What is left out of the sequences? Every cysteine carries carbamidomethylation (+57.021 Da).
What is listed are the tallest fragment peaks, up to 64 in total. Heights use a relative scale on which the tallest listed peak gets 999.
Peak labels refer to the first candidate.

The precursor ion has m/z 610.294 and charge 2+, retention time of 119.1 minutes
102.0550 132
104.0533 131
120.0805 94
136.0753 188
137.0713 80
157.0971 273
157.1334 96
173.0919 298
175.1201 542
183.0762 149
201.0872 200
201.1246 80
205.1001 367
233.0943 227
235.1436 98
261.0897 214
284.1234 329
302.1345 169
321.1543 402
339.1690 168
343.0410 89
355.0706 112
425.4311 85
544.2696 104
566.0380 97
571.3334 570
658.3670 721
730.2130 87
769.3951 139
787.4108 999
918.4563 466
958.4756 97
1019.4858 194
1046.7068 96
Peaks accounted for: 175.1201 -> y(1) +R | 571.3334 -> y(4) +PIW | 658.3670 -> y(5) +S | 787.4108 -> y(6) +E | 918.4563 -> y(7) +M | 1019.4858 -> y(8) +T | 201.0872 -> b(2) +EA | 302.1345 -> b(3) +T | 769.3951 -> y(6)-H2O | 183.0762 -> b(2)-H2O | 284.1234 -> b(3)-H2O | 102.0550 -> a(1) | 173.0919 -> a(2) | 205.1001 -> internal TM-CO | 233.0943 -> internal TM | 261.0897 -> internal ME | 104.0533 -> immonium M
Sequences that fit:
  EATMESPIWR | 99%
Chemical formula: C53H82N14O17S
Share of listed intensity explained: 72%
Cleavages seen: 6 of 9
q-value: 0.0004
Source protein: glutamate synthase (ferredoxin) (LOC112286024, A0A7I4EPB0)
Protein's organism: Physcomitrium patens
Neutral mass: 1218.573 Da
Order not fixed by the main ion series: E1-A2, P7-W9

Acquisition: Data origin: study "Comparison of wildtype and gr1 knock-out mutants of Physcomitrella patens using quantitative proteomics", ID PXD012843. organism=Physcomitrium patens. Sample details: material: protonema; treatment: high light; time: 1 h; mixed genotypes: wild type background (plastid roGFP2 sensor line) and gr1 knockout. The enzyme used for digestion was trypsin. Fragmentation: HCD; instrument: Q Exactive.